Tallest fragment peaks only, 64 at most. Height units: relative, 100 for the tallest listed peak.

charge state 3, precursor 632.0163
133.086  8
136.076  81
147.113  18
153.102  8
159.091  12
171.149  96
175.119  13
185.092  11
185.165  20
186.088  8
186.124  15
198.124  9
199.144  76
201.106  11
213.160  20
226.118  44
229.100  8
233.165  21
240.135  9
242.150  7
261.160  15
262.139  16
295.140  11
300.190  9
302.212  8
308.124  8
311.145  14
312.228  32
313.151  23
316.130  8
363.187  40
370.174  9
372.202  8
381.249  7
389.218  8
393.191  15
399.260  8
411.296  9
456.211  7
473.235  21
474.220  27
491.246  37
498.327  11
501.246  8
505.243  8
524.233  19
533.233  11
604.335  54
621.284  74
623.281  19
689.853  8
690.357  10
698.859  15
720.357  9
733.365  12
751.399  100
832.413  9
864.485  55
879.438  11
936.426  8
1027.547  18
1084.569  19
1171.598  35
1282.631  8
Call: VVLVSPQSGYLFIQTDK (99%)
Mods: none; Precursor error: +1.2 ppm; Share of listed intensity explained: 76%; Backbone bonds with an ion: 14 of 16; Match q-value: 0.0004; Order not shown by the fragments: P6-Q7
Fragment assignments:
136.076,imm Y
147.113,y1
171.149,a2
185.092,int(SP)
185.165,int(VL-CO)
198.124,int(PQ-CO)
199.144,b2
213.160,int(VL)
226.118,int(PQ)
233.165,int(LF-CO)
242.150,int(IQ)
261.160,int(LF)
262.139,y2
295.140,int(SPQ-H2O)
300.190,int(LVS)
308.124,int(SGY)
312.228,b3
313.151,int(SPQ)
363.187,y3
370.174,int(PQSG)
389.218,int(FIQ)
399.260,int(VLVS)
411.296,b4
473.235,y4-H2O
474.220,y4-NH3
491.246,y4
498.327,b5
533.233,int(PQSGY)
604.335,y5
689.853,y12-H2O^2+
690.357,y12-H2O^2+ iso1
698.859,y12^2+
733.365,y13-H2O^2+
751.399,y6
864.485,y7
1027.547,y8
1084.569,y9
1171.598,y10
1282.631,y11-NH3

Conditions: Source species: Ursus arctos arctos. Sample conditions: material: blood plasma (EDTA); extract: 50K MWCO filter permeate. The enzyme used for digestion was trypsin. Acquired on Q Exactive HF with HCD.